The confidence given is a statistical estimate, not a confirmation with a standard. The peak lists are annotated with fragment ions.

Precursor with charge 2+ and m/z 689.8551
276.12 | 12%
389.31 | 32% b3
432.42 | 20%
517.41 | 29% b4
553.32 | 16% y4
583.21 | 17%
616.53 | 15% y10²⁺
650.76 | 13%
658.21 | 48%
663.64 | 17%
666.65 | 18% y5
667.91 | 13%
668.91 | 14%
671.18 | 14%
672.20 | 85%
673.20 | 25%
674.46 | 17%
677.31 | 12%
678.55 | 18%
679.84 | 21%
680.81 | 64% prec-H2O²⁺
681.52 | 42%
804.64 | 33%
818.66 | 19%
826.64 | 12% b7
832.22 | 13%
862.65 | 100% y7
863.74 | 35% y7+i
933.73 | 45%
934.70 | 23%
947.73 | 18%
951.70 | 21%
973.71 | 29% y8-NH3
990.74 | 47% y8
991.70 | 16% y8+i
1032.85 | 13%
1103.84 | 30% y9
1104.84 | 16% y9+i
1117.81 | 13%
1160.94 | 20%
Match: M(ox)QIQPVLDQYK
P(correct): 85%
Lower-ranked matches: AM(ox)QVDTTALGLSR - 10%
The fragments do not clearly separate these candidates.
PTMs: oxidation on M1 | Chemical formula: C61H99N15O19S | Monoisotopic mass: 1377.6962 Da | Bonds covered: 6 of 10 | Observed mass: 1377.696 Da | Stretches of unproven order: P5-V6, D8-K11

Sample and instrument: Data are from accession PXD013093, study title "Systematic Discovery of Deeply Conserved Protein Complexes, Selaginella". Species sampled: Selaginella moellendorffii. Sample conditions: run type: fraction series; material: green tissue; extract: native protein extract, size exclusion chromatography; fraction: SEC fraction 20. Enzyme: trypsin. Spectrometer: Orbitrap Fusion Lumos. Low-resolution MS/MS; allow 0.5 m/z on fragment masses.